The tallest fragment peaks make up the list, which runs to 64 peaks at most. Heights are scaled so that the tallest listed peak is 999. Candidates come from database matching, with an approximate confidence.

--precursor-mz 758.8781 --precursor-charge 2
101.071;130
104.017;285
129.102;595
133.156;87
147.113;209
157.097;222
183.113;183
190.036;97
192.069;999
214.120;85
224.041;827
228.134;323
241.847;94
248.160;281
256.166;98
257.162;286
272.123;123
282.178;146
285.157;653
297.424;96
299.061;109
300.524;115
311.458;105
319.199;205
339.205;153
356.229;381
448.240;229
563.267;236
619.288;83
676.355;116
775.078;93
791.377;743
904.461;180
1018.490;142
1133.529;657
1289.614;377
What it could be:
* AGVGVDNIDIDEATK (99%)
Molecular formula: C63H105N17O26
Monoisotopic mass: 1515.7417 Da
Precursor mass error: -0.0 ppm
Explained intensity: 59%
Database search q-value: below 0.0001
From protein: D-3-phosphoglycerate dehydrogenase (serA, P35136)
Observed mass: 1515.742 Da
Residues whose order the peaks leave open: A1-V3, D6-N7
Peaks accounted for: 791.38 [y7]; 1133.53 [y10]; 285.16 [b4]; 129.10 [y1-18]; 1289.61 [y12]; 228.13 [b3]; 257.16 [a4]; 248.16 [y2]; 563.27 [y5]; 448.24 [y4]; 157.10 [int. GV]; 147.11 [y1]; 319.20 [y3]; 904.46 [y8]; 101.07 [a2]; 272.12 [int. GVD]; 676.36 [y6]; 256.17 [int. VGV]; 214.12 [int. GVG]

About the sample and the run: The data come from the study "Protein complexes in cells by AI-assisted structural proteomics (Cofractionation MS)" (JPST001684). Sample organism: Bacillus subtilis subsp. subtilis str. 168. Conditions of this sample: strain: 168. Digested with trypsin. Acquired on Q Exactive.